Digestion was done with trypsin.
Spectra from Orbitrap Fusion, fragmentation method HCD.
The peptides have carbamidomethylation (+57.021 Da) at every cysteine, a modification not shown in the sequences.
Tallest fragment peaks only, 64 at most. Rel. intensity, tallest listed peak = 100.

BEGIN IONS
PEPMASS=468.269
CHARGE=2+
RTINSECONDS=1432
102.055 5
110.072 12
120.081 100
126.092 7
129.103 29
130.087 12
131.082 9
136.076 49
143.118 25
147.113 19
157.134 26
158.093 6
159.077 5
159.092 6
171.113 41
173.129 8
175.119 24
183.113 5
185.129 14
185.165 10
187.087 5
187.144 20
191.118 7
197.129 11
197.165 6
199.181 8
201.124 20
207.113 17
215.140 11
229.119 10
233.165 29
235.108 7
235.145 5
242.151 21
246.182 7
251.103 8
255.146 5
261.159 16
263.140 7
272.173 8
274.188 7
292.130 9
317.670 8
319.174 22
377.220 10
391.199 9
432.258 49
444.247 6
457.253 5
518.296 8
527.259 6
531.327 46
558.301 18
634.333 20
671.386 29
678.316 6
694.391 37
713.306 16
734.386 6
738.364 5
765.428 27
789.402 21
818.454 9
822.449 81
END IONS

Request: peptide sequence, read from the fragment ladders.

At charge 2+, a precursor m/z of 468.269 gives a neutral mass of 934.523 Da.

y series, read from the C-terminus, starting from water plus a proton (19.018):
y1 175.119: +156.101 = R
y3 319.174: +144.055 = perhaps G + S (order unknown)
y4 432.258: +113.084 = L/I
y5 531.327: +99.069 = V
y6 694.391: +163.064 = Y
y7 765.428: +71.037 = A
y8 822.449: +57.021 = G
From the last y ion up to MH+: 113.08 = L/I

Reading the b ions from the N-terminus, with a proton (1.007) as the start:
b2 171.113: +170.106 = perhaps A + V, or G + L/I (order unknown)
b3 242.151: +71.038 = A

That gives LGAYVL<gap 144.055>R; these steps do not settle the rest. Each L may be isoleucine.

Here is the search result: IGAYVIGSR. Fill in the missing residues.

GS weighs 144.053, for the gap of 144.055.
Whole peptide: calculated 934.524 Da, measured 934.523.

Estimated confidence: 99%
Marked peaks: {"y8": 822.449, "immonium Y": 136.076, "y4": 432.258, "y5": 531.327, "b2": 171.113, "y6": 694.391, "y7": 765.428, "a2": 143.118, "y1": 175.119, "y3": 319.174, "b3": 242.151, "int. GAYV": 391.199, "int. GAY": 292.130, "y1-NH3": 158.093}